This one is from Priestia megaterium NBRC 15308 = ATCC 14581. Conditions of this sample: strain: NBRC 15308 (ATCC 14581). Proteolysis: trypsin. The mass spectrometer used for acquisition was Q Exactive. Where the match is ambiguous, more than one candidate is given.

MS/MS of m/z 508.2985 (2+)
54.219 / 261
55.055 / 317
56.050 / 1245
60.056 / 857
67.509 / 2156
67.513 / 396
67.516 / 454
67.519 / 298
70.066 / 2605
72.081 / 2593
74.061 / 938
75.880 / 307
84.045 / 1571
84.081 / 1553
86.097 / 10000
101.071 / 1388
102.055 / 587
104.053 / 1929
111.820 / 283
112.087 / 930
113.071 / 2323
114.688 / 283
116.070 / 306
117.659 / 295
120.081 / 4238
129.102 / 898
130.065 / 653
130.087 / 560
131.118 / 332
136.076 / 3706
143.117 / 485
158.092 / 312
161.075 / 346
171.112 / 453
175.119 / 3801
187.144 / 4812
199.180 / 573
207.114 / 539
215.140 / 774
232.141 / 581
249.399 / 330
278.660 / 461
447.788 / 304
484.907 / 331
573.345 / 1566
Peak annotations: [(175.119, "y1 +R"), (573.345, "y4 +RLE"), (215.140, "b2 +TL"), (158.092, "y1-NH3"), (278.660, "y4-NH3²⁺"), (74.061, "a1"), (187.144, "a2"), (84.045, "E-H2O immonium"), (86.097, "L/I immonium"), (102.055, "E immonium"), (112.087, "R-NH3 immonium")]
Peptide: TLLDRLER
Est. probability: 80%
Observed mass: 1014.582 Da